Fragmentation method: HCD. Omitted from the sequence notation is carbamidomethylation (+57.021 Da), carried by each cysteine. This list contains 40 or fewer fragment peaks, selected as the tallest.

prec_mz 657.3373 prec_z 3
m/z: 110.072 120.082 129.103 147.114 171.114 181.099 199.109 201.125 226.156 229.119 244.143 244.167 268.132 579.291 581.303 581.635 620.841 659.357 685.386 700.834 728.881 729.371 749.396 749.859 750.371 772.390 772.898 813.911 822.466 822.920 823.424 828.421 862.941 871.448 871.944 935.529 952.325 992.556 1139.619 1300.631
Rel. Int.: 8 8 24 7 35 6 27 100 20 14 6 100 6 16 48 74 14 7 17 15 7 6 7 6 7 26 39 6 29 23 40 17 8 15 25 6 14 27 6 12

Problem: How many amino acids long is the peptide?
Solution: Number of residues: 18.

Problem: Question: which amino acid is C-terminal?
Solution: Residue: lysine (K).

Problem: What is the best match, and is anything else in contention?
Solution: DLPTSSETFGLHVENVPK (prob. 99%)

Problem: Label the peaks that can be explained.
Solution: 110.072: H immonium, 120.082: F immonium, 129.103: y1-H2O, 147.114: y1, 171.114: int(GL), 181.099: int(PT-H2O), 199.109: int(PT), 201.125: a2, 226.156: y2-H2O, 229.119: b2, 244.167: y2, 581.303: y16 3+, 581.635: y16 3+ M+1, 620.841: y11 2+, 685.386: y6, 728.881: y13 2+, 772.390: y14 2+, 772.898: y14 2+ M+1, 813.911: y15-H2O 2+, 822.920: y15 2+, 823.424: y15 2+ M+1, 862.941: y16-NH3 2+, 871.448: y16 2+, 871.944: y16 2+ M+1, 935.529: y8, 992.556: y9, 1139.619: y10